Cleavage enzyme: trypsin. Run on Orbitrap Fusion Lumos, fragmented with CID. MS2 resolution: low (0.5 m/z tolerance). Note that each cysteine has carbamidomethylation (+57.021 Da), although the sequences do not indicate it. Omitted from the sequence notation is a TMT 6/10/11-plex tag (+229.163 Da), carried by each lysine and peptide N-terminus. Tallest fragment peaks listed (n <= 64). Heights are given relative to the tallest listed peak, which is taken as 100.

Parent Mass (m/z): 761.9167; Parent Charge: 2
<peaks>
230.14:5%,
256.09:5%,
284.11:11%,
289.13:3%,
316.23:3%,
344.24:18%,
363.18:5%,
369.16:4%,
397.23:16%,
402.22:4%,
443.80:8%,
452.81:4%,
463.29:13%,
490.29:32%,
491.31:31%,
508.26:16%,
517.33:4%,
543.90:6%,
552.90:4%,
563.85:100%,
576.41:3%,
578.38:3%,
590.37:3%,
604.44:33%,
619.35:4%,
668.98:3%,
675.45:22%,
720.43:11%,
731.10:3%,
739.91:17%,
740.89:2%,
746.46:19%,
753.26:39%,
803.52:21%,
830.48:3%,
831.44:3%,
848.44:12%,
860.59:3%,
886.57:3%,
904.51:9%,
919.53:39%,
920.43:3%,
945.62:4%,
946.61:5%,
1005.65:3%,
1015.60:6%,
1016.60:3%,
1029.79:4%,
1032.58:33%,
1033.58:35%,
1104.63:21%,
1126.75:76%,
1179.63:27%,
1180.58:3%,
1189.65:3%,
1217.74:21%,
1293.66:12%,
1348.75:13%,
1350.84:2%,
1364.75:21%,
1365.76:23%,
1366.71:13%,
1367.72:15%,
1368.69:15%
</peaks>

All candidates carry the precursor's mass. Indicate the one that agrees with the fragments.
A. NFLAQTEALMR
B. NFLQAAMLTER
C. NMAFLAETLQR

(A)
Matched b and y ion counts: 18 for A, 11 for B and 6 for C.

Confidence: 99%
Fragment annotation: 289.13: y2-17, 316.23: a1, 344.24: b1, 402.22: y3-17, 463.29: a2, 490.29: y4, 576.41: a3, 590.37: y10^2, 604.44: b3, 619.35: y5, 675.45: b4, 720.43: y6, 753.26: parent-18^2, 803.52: b5, 830.48: y7-18, 831.44: y7-17, 848.44: y7, 886.57: b6-18, 904.51: b6, 919.53: y8, 920.43: y8 iso1, 1005.65: a7, 1032.58: y9, 1033.58: b7, 1104.63: b8, 1179.63: y10, 1180.58: y10 iso1, 1189.65: a9, 1217.74: b9, 1348.75: b10